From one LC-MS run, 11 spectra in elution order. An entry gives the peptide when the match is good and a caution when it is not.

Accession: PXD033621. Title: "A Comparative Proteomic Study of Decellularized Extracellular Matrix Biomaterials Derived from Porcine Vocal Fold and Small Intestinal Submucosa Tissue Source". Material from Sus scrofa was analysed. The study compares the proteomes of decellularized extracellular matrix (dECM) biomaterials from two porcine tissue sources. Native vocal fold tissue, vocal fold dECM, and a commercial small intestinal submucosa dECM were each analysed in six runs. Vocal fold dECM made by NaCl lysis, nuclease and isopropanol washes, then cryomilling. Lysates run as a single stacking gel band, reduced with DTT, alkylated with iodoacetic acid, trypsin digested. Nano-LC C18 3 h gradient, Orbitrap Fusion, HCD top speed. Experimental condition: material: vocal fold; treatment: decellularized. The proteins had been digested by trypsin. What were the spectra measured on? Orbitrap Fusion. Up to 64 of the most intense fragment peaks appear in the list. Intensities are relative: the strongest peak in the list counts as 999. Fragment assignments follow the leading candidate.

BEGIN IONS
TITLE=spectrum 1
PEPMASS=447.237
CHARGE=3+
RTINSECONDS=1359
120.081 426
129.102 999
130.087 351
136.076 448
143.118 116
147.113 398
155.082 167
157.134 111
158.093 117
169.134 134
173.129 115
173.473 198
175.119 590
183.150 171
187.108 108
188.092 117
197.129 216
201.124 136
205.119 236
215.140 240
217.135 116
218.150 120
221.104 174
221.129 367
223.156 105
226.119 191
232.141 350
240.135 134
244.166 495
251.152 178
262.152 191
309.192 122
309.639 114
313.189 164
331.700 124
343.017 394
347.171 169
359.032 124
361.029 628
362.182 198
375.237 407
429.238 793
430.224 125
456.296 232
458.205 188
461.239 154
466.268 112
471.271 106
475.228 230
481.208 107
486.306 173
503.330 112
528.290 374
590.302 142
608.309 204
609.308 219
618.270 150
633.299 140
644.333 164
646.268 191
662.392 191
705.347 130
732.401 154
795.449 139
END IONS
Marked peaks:
  175.119 y1 +R
  262.152 y2 +S
  375.237 y3 +L
  503.330 y4 +K
  309.192 y5²⁺ +N
  732.401 y6 +N(+0.98)
  608.309 b5
  158.093 y1-NH3
  486.306 y4-NH3
  362.182 b3-H2O
  590.302 b5-H2O
  215.140 a2
Best hit: ELHLDN(+0.98)NKLSR, probability 0.80 / ELHLDNN(+0.98)KLSR, probability 0.15

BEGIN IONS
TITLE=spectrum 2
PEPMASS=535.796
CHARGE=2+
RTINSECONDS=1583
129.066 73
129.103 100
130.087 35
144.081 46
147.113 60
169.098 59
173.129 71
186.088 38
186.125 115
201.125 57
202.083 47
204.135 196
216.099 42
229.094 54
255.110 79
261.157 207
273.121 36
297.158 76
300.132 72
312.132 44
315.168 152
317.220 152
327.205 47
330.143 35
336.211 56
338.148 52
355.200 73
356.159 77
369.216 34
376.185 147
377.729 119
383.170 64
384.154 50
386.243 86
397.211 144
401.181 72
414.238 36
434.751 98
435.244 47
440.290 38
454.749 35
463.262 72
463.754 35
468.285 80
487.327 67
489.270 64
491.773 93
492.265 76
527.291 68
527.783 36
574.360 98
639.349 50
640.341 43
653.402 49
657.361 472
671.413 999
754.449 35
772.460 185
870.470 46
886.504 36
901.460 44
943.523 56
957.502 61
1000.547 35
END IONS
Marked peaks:
  147.113 y1 +K
  261.157 y2 +N
  376.185 y3 +N(+0.98)
  489.270 y4 +I
  657.361 y6 +PA
  870.470 y8 +NV
  957.502 y9 +S
  201.125 b2 +IS
  315.168 b3 +N
  414.238 b4 +V
  129.103 y1-H2O
  130.087 y1-NH3
  297.158 b3-H2O
  397.211 b4-NH3
  173.129 a2
  386.243 a4
  527.291 prec-NH3²⁺
Best hit: ISNVPAIN(+0.98)NK, probability 0.95
Mods: deamidation on N8
Theoretical neutral mass: 1069.5768 Da
Bonds covered: 8 of 9
Source protein: Proline and arginine rich end leucine rich repeat protein (PRELP, A0A8D0N186)

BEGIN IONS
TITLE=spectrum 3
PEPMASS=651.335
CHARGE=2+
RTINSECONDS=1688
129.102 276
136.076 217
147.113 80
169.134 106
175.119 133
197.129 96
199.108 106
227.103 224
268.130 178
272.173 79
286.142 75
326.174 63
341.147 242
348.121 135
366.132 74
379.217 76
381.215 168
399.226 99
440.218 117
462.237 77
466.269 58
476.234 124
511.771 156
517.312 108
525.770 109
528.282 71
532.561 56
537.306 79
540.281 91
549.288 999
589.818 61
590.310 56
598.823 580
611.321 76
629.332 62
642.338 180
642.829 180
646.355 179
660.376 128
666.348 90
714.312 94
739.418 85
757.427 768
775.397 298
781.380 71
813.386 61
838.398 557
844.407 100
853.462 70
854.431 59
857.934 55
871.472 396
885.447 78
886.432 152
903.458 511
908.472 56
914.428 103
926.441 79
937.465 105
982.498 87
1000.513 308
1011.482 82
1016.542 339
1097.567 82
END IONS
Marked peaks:
  175.119 y1 +R
  517.312 y4 +TLQ
  646.355 y5 +E
  775.397 y6 +E
  903.458 y7 +Q
  1016.542 y8 +L
  286.142 b2 +(+27.99)-EK
  399.226 b3 +L
  629.332 y5-NH3
  885.447 y7-H2O
  268.130 b2-H2O
  381.215 b3-H2O
  642.338 prec-H2O²⁺
  642.829 prec-NH3²⁺
Best hit: (+27.99)-EKLQEETLQR, probability 0.55 / EK(+27.99)LQEETLQR, probability 0.20

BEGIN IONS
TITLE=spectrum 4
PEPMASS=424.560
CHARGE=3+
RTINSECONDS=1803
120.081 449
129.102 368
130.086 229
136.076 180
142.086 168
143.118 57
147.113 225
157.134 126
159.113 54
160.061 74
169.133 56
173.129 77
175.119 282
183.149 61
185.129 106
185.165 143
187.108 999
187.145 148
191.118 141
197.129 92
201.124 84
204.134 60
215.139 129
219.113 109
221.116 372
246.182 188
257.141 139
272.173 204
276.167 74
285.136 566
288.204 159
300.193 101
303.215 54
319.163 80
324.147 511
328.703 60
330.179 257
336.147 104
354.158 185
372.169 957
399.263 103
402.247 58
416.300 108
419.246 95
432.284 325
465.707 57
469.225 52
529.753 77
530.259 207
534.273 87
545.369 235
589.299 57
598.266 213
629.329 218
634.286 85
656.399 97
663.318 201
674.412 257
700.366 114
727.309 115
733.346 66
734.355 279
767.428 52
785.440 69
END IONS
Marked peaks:
  147.113 y1 +K
  246.182 y2 +V
  432.284 y3 +K(+58.01)
  545.369 y4 +L
  674.412 y5 +E
  285.136 b2 +HF
  372.169 b3 +S
  469.225 b4 +P
  598.266 b5 +E
  727.309 b6 +E
  129.102 y1-H2O
  130.086 y1-NH3
  656.399 y5-H2O
  328.703 y5-H2O²⁺
  785.440 y6-H2O
  354.158 b3-H2O
  257.141 a2
  399.263 int. LK(+58.01)V
  120.081 Imm-F
Best hit: HFSPEELK(+58.01)VK, probability 0.75

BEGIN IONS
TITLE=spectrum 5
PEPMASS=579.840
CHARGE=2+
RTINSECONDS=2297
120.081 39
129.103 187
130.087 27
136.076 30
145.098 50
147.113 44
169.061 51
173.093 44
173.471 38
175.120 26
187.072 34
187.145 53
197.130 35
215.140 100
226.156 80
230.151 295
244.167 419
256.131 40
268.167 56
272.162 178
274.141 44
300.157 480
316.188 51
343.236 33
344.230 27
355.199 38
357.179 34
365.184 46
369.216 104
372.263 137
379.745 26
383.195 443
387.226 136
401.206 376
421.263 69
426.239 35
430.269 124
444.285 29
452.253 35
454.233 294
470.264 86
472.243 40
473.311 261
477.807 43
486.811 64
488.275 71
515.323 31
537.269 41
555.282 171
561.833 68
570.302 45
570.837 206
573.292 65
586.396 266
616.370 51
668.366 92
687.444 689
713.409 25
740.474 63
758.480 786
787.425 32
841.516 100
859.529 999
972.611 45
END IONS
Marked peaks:
  147.113 y1 +K
  244.167 y2 +P
  372.263 y3 +K
  473.311 y4 +T
  586.396 y5 +I
  687.444 y6 +T
  344.230 y6²⁺
  758.480 y7 +A
  379.745 y7²⁺
  859.529 y8 +T
  430.269 y8²⁺
  972.611 y9 +L
  486.811 y9²⁺
  187.072 b2 +(+27.99)-SA
  300.157 b3 +L
  401.206 b4 +T
  472.243 b5 +A
  573.292 b6 +T
  787.425 b8 +IT
  129.103 y1-H2O
  130.087 y1-NH3
  226.156 y2-H2O
  740.474 y7-H2O
  841.516 y8-H2O
  421.263 y8-H2O²⁺
  477.807 y9-H2O²⁺
  169.061 b2-H2O
  383.195 b4-H2O
  454.233 b5-H2O
  555.282 b6-H2O
  668.366 b7-H2O
  272.162 a3
  570.837 prec-H2O²⁺
  145.098 int. TA-CO
  173.093 int. TA
  187.145 int. LT-CO
  197.130 int. LT-H2O
  215.140 int. LT
  230.151 int. TK
  256.131 int. TAT-H2O
  274.141 int. TAT
  316.188 int. TIT
  343.236 int. ITK
  387.226 int. LTAT
  444.285 int. TITK
Best hit: (+27.99)-SALTATITKPK, probability 0.90
Mods: formylation on the N-terminus
Theoretical neutral mass: 1157.6656 Da
Bonds covered: 9 of 10

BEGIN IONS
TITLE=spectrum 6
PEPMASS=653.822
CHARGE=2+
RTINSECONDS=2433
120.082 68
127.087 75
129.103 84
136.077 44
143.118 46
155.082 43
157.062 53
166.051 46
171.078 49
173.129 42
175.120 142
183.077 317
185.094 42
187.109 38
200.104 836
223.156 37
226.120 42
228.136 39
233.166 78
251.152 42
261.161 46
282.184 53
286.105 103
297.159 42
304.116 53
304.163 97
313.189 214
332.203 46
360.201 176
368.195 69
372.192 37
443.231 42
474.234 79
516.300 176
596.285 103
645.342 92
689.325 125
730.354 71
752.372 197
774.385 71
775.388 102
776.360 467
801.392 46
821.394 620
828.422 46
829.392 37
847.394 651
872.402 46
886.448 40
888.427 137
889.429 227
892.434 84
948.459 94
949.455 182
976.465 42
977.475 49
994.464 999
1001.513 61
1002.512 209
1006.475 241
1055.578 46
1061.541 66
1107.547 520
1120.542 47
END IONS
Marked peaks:
  175.120 y1 +R
  360.201 y3 +NA
  689.325 y6 +S(+27.99)VD
  776.360 y7 +S
  847.394 y8 +A
  994.464 y9 +F
  1107.547 y10 +I
  200.104 b2 +AQ
  313.189 b3 +I
  829.392 y8-H2O
  183.077 b2-NH3
  443.231 b4-NH3
  233.166 int. IF-CO
  261.161 int. IF
  120.082 Imm-F
Best hit: AQIFASS(+27.99)VDNAR, probability 0.85
Mods: formylation on S7
Theoretical neutral mass: 1305.6313 Da
Bonds covered: 7 of 11
Source protein: Keratin 18 (KRT18, A0A5G2RBD3)

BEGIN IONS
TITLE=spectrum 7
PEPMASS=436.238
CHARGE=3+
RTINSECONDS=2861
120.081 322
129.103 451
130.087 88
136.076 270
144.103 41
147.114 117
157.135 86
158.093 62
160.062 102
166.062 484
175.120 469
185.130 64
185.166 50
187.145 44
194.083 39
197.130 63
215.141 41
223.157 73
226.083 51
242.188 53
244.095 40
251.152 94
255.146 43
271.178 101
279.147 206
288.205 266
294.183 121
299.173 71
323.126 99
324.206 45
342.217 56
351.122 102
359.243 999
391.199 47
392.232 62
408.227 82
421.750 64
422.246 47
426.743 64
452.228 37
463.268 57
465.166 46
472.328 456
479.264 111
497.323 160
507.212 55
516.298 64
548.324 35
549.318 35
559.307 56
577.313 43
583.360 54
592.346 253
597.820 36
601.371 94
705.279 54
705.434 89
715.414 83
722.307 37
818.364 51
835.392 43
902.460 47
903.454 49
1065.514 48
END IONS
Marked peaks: none made
Best hit: unassigned

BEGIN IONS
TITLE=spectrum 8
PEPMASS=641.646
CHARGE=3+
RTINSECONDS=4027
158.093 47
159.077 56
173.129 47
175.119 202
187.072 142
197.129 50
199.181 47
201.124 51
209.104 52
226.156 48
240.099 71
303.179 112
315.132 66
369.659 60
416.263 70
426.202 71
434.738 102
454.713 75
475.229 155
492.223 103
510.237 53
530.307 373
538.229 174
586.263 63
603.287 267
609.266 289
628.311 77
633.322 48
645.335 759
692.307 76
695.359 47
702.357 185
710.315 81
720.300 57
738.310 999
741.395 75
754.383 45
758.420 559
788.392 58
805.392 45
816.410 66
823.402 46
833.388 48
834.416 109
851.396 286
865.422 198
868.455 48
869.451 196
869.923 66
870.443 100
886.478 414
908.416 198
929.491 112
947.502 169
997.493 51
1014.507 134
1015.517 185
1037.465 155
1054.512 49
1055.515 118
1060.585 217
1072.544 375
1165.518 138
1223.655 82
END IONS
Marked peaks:
  175.119 y1 +R
  303.179 y2 +Q
  416.263 y3 +L
  530.307 y4 +N
  645.335 y5 +D
  758.420 y6 +I
  886.478 y7 +Q
  1015.517 y8 +E
  1072.544 y9 +G
  209.104 b2 +HA
  538.229 b5 +DS(+27.99)V
  609.266 b6 +A
  738.310 b7 +E
  369.659 b7²⁺
  851.396 b8 +L
  426.202 b8²⁺
  908.416 b9 +G
  454.713 b9²⁺
  1037.465 b10 +E
  1165.518 b11 +Q
  158.093 y1-NH3
  628.311 y5-NH3
  741.395 y6-NH3
  869.451 y7-NH3
  434.738 y7-H2O²⁺
  1055.515 y9-NH3
  720.300 b7-H2O
  833.388 b8-H2O
  510.237 a5
  710.315 a7
  823.402 a8
  159.077 int. AD-CO
  187.072 int. AD
  315.132 int. GEQ
Best hit: HADS(+27.99)VAELGEQIDNLQR, probability 0.80

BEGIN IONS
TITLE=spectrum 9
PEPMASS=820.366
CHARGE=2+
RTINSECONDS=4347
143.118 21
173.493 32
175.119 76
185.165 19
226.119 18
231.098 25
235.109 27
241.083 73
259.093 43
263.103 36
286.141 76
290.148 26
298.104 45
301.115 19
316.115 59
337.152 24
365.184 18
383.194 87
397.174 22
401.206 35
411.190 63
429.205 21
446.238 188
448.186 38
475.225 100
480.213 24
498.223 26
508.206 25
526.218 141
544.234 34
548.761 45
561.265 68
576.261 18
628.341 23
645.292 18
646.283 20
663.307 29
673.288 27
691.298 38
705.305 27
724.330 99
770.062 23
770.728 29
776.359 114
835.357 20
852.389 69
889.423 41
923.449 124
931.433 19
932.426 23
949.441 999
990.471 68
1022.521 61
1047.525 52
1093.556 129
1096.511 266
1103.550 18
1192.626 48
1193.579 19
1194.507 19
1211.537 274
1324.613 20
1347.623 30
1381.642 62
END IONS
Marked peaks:
  175.119 y1 +R
  290.148 y2 +D
  446.238 y4 +GV
  561.265 y5 +D
  724.330 y6 +Y
  852.389 y7 +Q
  949.441 y8 +P
  475.225 y8²⁺
  1096.511 y9 +F
  548.761 y9²⁺
  1211.537 y10 +D
  1324.613 y11 +L
  1381.642 y12 +G
  259.093 b2 +EE
  316.115 b3 +G
  429.205 b4 +L
  691.298 b6 +DF
  1194.507 b10
  835.357 y7-NH3
  931.433 y8-H2O
  241.083 b2-H2O
  298.104 b3-H2O
  411.190 b4-H2O
  526.218 b5-H2O
  673.288 b6-H2O
  231.098 a2
  401.206 a4
  226.119 int. PQ
  235.109 int. DF-CO
  263.103 int. DF
  286.141 int. GLD
Best hit: EEGLDFPQYDGVDR, probability 0.99
Mods: none
Theoretical neutral mass: 1638.7162 Da
Bonds covered: 11 of 13
Source protein: Calsequestrin (CASQ1, A0A8D0QQ55)

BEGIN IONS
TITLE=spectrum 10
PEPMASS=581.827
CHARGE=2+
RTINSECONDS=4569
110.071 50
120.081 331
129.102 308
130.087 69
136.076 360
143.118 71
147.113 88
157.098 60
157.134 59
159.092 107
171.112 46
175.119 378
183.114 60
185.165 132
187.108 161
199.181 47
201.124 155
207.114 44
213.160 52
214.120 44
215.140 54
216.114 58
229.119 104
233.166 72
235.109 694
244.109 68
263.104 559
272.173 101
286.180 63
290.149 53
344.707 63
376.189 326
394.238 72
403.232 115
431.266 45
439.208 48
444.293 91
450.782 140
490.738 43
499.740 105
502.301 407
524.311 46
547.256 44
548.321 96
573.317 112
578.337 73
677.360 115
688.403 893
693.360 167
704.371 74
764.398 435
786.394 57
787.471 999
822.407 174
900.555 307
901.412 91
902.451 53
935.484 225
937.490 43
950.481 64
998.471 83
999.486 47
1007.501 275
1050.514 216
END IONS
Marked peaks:
  175.119 y1 +R
  290.149 y2 +D
  403.232 y3 +I
  502.301 y4 +V
  688.403 y5 +K(+58.01)
  344.707 y5²⁺
  787.471 y6 +V
  394.238 y6²⁺
  900.555 y7 +I
  450.782 y7²⁺
  524.311 y8²⁺ +F
  263.104 b2 +DF
  376.189 b3 +I
  235.109 a2
  573.317 prec-NH3²⁺
  185.165 int. IV-CO
  201.124 int. ID-CO
  213.160 int. IV
  229.119 int. ID
  286.180 int. VK(+58.01)
  120.081 Imm-F
Best hit: DFIVK(+58.01)VIDR, probability 0.75

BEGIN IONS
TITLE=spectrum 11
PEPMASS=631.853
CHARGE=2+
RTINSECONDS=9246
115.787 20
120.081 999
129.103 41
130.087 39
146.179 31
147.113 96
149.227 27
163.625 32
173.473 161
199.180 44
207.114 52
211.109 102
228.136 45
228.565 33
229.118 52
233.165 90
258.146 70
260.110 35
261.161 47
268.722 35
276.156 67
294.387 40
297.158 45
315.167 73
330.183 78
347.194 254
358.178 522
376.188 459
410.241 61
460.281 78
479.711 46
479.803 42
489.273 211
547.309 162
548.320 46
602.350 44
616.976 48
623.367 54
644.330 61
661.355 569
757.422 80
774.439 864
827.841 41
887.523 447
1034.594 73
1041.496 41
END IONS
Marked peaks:
  147.113 y1 +K
  276.156 y2 +E
  347.194 y3 +A
  460.281 y4 +I
  547.309 y5 +S
  661.355 y6 +N
  774.439 y7 +L
  887.523 y8 +L
  1034.594 y9 +F
  229.118 b2 +(+27.99)-LS
  376.188 b3 +F
  489.273 b4 +L
  129.103 y1-H2O
  130.087 y1-NH3
  258.146 y2-H2O
  644.330 y6-NH3
  211.109 b2-H2O
  358.178 b3-H2O
  228.136 int. LN
  233.165 int. FL-CO
  261.161 int. FL
  297.158 int. LNS-H2O
  315.167 int. LNS
  120.081 Imm-F
Best hit: (+27.99)-LSFLLNSIAEK, probability 0.85
Mods: formylation on the N-terminus
Theoretical neutral mass: 1261.6918 Da
Bonds covered: 9 of 10
Source protein: BPI fold containing family B member 1 (BPIFB1, A0A4X1T1S8)